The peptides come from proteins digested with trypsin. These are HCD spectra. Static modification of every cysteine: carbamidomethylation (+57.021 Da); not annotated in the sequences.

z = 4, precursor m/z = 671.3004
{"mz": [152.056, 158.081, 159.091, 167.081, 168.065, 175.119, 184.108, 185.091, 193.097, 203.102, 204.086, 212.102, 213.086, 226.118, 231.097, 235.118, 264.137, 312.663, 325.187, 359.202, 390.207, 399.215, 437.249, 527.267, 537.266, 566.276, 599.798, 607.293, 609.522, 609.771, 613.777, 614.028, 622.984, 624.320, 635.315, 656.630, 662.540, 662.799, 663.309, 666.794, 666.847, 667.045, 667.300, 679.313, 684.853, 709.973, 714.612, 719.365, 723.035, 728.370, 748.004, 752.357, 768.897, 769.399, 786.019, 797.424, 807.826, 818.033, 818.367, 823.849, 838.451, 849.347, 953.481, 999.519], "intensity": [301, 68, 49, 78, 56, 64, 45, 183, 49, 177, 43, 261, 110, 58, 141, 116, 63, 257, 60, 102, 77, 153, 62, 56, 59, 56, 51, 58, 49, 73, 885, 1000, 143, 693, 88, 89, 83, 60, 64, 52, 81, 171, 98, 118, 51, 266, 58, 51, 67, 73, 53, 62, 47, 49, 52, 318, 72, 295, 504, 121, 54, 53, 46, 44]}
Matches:
- ETPNICPHSGENTEYDTIPHTNR, probability 90%
Mods: only the fixed ones
Molecular formula: C111H168N34O42S
Monoisotopic mass: 2681.1776 Da
Backbone bonds with an ion: 9 of 22
Precursor neutral mass: 2681.172 Da
Order taken from the database: E1-T2, P3-I5, P7-Y15, T17-I18, T21-N22
Peak annotations: 175.119 -> y1+, 203.102 -> a2+, 213.086 -> b2-H2O+, 231.097 -> b2+, 264.137 -> y4++, 312.663 -> y5++, 325.187 -> internal PNI, 390.207 -> y3+, 527.267 -> y4+, 537.266 -> b5-H2O+, 607.293 -> y5-NH3+, 613.777 -> y21++++, 614.028 -> y21++++ M+1, 624.320 -> y5+, 656.630 -> y17+++, 666.794 -> p-H2O++++, 667.045 -> p-NH3++++, 667.300 -> p-NH3++++ M+1, 709.973 -> y18+++, 818.033 -> y21+++, 818.367 -> y21+++ M+1, 838.451 -> y7+, 953.481 -> y8+